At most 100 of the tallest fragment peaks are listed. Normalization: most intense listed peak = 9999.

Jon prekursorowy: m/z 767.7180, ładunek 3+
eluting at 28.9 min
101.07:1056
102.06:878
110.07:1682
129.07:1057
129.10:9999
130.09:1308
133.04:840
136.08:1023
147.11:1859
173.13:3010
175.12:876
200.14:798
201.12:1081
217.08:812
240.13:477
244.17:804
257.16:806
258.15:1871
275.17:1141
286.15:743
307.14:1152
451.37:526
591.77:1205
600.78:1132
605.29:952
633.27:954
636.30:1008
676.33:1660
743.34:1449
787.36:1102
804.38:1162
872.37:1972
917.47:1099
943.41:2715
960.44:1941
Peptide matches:
* ERQEAEEAKEALLQASQDQK (confidence 0.99)
Precursor error: +3.4 ppm; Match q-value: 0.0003; From protein: Moesin (MSN, A0A3Q2HM18); Taxon: Equus caballus; Observed mass: 2300.132 Da
Fragment annotation: Q immonium = 101.07, a1 = 102.06, y1-H2O = 129.10, y1-NH3 = 130.09, y1 = 147.11, int. AK = 200.14, y2-H2O = 257.16, y2-NH3 = 258.15, y2 = 275.17, b2 = 286.15, b10-H2O^2+ = 591.77, b10^2+ = 600.78, y5 = 605.29, b11^2+ = 636.30, y6 = 676.33, b6 = 743.34, y7-NH3 = 787.36, y7 = 804.38, b7 = 872.37, y8 = 917.47, b8 = 943.41

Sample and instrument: Sample species: Equus caballus. Experimental condition: material: synovial fluid; extract: native (no depletion). The digesting enzyme was trypsin. The mass spectrometer was Q Exactive.